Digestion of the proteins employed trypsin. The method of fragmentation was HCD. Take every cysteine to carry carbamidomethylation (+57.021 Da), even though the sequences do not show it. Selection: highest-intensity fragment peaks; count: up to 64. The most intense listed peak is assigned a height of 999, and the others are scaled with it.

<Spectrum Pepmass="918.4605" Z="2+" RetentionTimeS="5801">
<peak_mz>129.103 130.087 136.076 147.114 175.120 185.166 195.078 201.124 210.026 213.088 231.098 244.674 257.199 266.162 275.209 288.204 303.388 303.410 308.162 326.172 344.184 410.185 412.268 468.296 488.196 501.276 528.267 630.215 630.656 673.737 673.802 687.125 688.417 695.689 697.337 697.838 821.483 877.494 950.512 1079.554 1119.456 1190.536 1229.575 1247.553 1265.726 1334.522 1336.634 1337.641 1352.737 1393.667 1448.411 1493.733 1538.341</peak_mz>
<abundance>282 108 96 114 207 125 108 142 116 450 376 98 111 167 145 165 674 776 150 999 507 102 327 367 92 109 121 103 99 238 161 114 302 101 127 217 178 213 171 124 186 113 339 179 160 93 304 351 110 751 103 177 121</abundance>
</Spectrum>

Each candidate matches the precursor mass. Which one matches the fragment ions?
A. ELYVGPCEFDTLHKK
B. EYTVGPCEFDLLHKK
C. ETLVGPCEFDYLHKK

Pick C, ETLVGPCEFDYLHKK. Matched b and y ions stand at 3 for A, 3 for B and 11 for C.

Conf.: firm
Ion assignments: b3-H2O at 326.172, y11 at 1393.667, b3 at 344.184, b2-H2O at 213.088, b2 at 231.098, y10 13C at 1337.641, y3 at 412.268, y10 at 1336.634, y5 at 688.417, y1-H2O at 129.103, y7 at 950.512, int(HK) at 266.162, y2 at 275.209, y11(2+) at 697.337, y8 at 1079.554, y1 at 147.114, y2-H2O at 257.199, y1-NH3 at 130.087, Imm-Y at 136.076